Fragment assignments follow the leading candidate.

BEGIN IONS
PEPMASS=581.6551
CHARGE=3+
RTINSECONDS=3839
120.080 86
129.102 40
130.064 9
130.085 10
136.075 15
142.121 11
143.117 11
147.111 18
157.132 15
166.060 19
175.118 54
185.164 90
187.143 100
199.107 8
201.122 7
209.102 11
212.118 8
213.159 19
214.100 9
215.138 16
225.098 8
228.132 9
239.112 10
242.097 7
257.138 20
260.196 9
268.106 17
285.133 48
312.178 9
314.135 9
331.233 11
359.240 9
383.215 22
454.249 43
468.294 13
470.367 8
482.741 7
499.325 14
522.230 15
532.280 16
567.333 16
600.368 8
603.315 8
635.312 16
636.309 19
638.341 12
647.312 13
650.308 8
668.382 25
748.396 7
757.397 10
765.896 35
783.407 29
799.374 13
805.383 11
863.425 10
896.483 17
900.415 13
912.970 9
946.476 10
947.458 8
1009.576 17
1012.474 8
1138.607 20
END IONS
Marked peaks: y1 (175.118), a2 (185.164), b2 (213.159), y2 (312.178), y3 (383.215), y4 (454.249), internal PGTHE (522.230), y5 (567.333), internal PGTHEL (635.312), y11 2+ (638.341), y6 (668.382), y14-NH3 2+ (757.397), y14 2+ (765.896), y7 (783.407), y8 (896.483), y9 (1009.576), y10 (1138.607)
Interpretation: VLPGTHELLDTLAAHR 99%
Elemental formula: C77H127N23O23 | Precursor error: -2.3 ppm | Intensity explained: 37% | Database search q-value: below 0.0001 | Source protein: Putative Phosphoglycolate phosphatase (NITMOv2_2001, A0A0K2GBU9) | Location: 97-112 | Measured neutral mass: 1741.943 Da

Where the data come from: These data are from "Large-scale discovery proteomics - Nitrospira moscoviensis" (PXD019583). This one is from Nitrospira moscoviensis. The enzyme used for digestion was trypsin. MS instrument: Q Exactive.